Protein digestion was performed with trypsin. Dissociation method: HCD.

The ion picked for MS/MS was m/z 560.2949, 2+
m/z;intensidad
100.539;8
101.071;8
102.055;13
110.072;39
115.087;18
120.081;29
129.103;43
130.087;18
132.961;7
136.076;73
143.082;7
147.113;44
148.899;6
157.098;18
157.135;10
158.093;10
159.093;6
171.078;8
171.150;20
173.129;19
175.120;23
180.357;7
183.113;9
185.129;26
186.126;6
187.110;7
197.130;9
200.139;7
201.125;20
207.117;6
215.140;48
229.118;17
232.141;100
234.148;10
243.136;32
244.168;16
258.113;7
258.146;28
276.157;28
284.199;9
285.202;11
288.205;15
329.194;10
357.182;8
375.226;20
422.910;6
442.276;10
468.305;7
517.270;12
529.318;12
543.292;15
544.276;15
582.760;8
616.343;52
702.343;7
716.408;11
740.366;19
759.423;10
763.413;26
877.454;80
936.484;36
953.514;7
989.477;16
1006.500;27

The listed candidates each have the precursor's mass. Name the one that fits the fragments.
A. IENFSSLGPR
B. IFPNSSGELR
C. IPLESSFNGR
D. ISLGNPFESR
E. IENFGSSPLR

The peptide is IENFSSLGPR (A).

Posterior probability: 99%
Assignments: 102.055 -> immonium E, 120.081 -> immonium F, 158.093 -> y1-17, 175.120 -> y1, 215.140 -> a2, 243.136 -> b2, 258.146 -> int. SLG, 329.194 -> y3, 357.182 -> b3, 442.276 -> y4, 529.318 -> y5, 616.343 -> y6, 763.413 -> y7, 877.454 -> y8, 989.477 -> y9-17, 1006.500 -> y9